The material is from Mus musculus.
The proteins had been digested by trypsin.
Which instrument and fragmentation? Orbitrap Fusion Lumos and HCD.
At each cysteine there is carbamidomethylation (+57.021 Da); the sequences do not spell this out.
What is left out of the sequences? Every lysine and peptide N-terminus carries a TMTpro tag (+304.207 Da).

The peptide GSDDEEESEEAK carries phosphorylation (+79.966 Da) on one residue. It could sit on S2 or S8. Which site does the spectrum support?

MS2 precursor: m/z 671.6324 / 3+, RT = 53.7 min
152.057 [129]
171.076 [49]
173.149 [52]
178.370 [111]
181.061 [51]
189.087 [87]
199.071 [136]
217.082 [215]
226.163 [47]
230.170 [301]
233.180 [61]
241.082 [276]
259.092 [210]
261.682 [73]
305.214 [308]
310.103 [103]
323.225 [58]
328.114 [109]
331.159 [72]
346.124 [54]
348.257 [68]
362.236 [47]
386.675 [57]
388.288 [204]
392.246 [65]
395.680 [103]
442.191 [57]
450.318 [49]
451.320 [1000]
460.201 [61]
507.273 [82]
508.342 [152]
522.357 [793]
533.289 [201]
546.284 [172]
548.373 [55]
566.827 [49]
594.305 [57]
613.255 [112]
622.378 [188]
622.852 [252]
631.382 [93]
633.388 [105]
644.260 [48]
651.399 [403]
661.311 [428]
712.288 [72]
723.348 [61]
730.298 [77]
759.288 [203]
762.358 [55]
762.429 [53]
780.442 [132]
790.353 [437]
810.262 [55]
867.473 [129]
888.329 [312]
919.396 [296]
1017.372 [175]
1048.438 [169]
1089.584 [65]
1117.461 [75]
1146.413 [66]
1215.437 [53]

site: S2 | peptide: GS(+79.97)DDEEESEEAK. S2, not S8, is consistent with b(4) at 759.288, b(5) at 888.329 and b(6) at 1017.372.

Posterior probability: 0.99
Peak annotations:
451.320: y(1)
226.163: y(1)++
522.357: y(2)
261.682: y(2)++
651.399: y(3)
780.442: y(4)
867.473: y(5)
362.236: b(1)
644.260: b(3)
759.288: b(4)
888.329: b(5)
1017.372: b(6)
1146.413: b(7)
633.388: y(3)-H2O
762.429: y(4)-H2O
546.284: b(3)-H3PO4
661.311: b(4)-H3PO4
790.353: b(5)-H3PO4
919.396: b(6)-H3PO4
1048.438: b(7)-H3PO4
1215.437: b(8)-H2O
189.087: internal ES-CO
199.071: internal ES-H2O
217.082: internal ES
241.082: internal EE-H2O
259.092: internal EE
328.114: internal EES-H2O
346.124: internal EES
305.214: intact tag